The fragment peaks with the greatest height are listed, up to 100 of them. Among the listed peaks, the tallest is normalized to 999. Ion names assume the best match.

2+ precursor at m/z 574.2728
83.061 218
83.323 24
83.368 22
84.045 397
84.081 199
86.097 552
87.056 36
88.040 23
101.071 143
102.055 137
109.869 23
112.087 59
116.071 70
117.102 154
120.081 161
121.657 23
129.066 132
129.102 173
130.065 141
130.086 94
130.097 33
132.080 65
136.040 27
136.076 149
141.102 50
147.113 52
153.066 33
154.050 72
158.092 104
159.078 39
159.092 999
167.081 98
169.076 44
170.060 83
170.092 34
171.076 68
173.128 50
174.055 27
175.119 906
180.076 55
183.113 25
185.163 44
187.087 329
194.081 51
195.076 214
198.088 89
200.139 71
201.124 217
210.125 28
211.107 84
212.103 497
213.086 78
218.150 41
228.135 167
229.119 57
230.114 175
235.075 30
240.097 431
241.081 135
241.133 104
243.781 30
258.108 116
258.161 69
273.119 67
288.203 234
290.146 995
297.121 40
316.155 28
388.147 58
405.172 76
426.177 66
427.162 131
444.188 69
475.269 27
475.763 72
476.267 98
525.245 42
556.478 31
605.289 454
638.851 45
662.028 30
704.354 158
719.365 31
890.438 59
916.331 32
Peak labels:
- y1+, 175.119
- y2+, 290.146
- y3+, 405.172
- y5+, 605.289
- y6+, 704.354
- y7+, 890.438
- b2+, 258.108
- b3+, 444.188
- y1-NH3+, 158.092
- y2-NH3+, 273.119
- y3-NH3+, 388.147
- b2-H2O+, 240.097
- b2-NH3+, 241.081
- b3-H2O+, 426.177
- b3-NH3+, 427.162
- b4-H2O+, 525.245
- a1+, 101.071
- a2+, 230.114
- SI-CO internal, 173.128
- SI-H2O internal, 183.113
- SI internal, 201.124
- ID internal, 229.119
- imm(E-H2O), 84.045
- imm(L/I), 86.097
- imm(D), 88.040
- imm(E), 102.055
- imm(R-NH3), 112.087
- imm(W), 159.092
Possible identities:
* QEWVSIDDR, high, 99%
PTMs: none; Chemical formula: C49H74N14O18; Calculated mass: 1146.5306 Da; Precursor mass error: +0.4 ppm; Intensity explained: 57%; Bonds covered: 6 of 8

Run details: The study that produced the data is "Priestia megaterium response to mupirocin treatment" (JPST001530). Taxon: Priestia megaterium NBRC 15308 = ATCC 14581. Conditions of this sample: strain: NBRC 15308 (ATCC 14581). The digest was prepared with trypsin. The data come from Q Exactive.